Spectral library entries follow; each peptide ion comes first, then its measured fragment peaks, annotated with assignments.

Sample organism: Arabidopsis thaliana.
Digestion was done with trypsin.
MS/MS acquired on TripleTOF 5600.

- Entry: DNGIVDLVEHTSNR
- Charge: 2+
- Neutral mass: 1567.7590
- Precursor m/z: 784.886
│ idx │ peak_mz │ I(rel) │ ion │
│ 1 │ 110.079 │ 44 │  │
│ 2 │ 133.087 │ 59 │  │
│ 3 │ 177.110 │ 29 │  │
│ 4 │ 213.050 │ 29 │ b2-NH3 │
│ 5 │ 230.076 │ 161 │ b2 │
│ 6 │ 287.098 │ 337 │ b3 │
│ 7 │ 328.181 │ 59 │  │
│ 8 │ 337.152 │ 59 │  │
│ 9 │ 354.168 │ 44 │  │
│ 10 │ 372.181 │ 44 │  │
│ 11 │ 377.176 │ 44 │  │
│ 12 │ 382.167 │ 44 │ b4-H2O │
│ 13 │ 400.181 │ 161 │ b4 │
│ 14 │ 435.123 │ 44 │  │
│ 15 │ 481.134 │ 146 │  │
│ 16 │ 499.147 │ 44 │  │
│ 17 │ 539.181 │ 73 │  │
│ 18 │ 545.099 │ 44 │  │
│ 19 │ 557.188 │ 132 │  │
│ 20 │ 585.295 │ 73 │ y10²⁺ │
│ 21 │ 590.948 │ 59 │  │
│ 22 │ 614.304 │ 279 │ y5 │
│ 23 │ 615.223 │ 249 │  │
│ 24 │ 633.243 │ 88 │  │
│ 25 │ 673.268 │ 132 │  │
│ 26 │ 691.279 │ 541 │  │
│ 27 │ 709.286 │ 205 │  │
│ 28 │ 710.346 │ 88 │ b7-NH3 │
│ 29 │ 727.376 │ 146 │ b7 │
│ 30 │ 743.347 │ 253 │ y6 │
│ 31 │ 749.312 │ 117 │  │
│ 32 │ 767.325 │ 999 │  │
│ 33 │ 767.461 │ 323 │  │
│ 34 │ 775.896 │ 74 │ parent-H2O²⁺ │
│ 35 │ 842.411 │ 220 │ y7 │
│ 36 │ 856.404 │ 59 │  │
│ 37 │ 955.492 │ 352 │ y8 │
│ 38 │ 1053.496 │ 44 │ y9-NH3 │
│ 39 │ 1070.524 │ 470 │ y9 │
│ 40 │ 1071.512 │ 73 │  │
│ 41 │ 1092.521 │ 29 │ b10 │
│ 42 │ 1109.551 │ 29 │  │
│ 43 │ 1169.588 │ 579 │ y10 │
│ 44 │ 1170.617 │ 44 │  │
│ 45 │ 1193.553 │ 44 │  │
Confidence: 99%